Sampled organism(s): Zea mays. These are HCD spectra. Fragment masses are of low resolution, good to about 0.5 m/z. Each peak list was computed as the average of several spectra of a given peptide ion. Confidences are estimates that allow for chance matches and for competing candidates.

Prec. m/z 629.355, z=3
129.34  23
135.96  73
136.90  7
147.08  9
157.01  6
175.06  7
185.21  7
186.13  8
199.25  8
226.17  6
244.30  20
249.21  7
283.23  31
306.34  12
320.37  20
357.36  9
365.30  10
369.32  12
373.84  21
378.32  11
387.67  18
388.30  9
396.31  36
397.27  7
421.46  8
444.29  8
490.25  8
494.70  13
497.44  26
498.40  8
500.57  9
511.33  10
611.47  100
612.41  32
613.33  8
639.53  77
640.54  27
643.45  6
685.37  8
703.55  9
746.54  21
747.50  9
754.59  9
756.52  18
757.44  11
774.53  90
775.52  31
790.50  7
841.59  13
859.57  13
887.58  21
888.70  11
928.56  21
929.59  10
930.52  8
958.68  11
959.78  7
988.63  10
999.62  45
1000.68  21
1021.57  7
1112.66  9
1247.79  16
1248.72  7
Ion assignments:
y1 +K 147.08
y2 +P 244.30
y3 +L 357.36
y6 +PGK 639.53
y6++ 320.37
y7 +D 754.59
y8 +S 841.59
y8++ 421.46
y9 +S 928.56
y10 +A 999.62
y10++ 500.57
y11 +I 1112.66
b2++ +RL 135.96
b3 +V 369.32
b3++ 185.21
b4 +Q 497.44
b4++ 249.21
b5 +N 611.47
b5++ 306.34
b6 +Y 774.53
b7 +I 887.58
b7++ 444.29
b8 +A 958.68
b11 +SSD 1247.79
y2-H2O 226.17
a6 746.54
a7 859.57
b6-H2O or b14-H2O++ 756.52
b4 isotope 498.40
b5 isotope 612.41
y6 isotope 640.54
b6 isotope 775.52
b7 isotope 888.70
y9 isotope 929.59
b8 isotope 959.78
y10 isotope 1000.68
b11 isotope 1248.72
Suggested sequence: RLVQNYIASSDPGKLPK
Reliability: 99%
Close rivals: none found
PTMs: none
Elemental formula: C84H140N24O25
Calculated mass: 1885.0421 Da
Explained intensity: 73%
Source protein: Small ribosomal subunit protein uS4c (rps4, P02355)
Organism: Zea mays
Residues the ladder does not order: R1-L2, P12-K14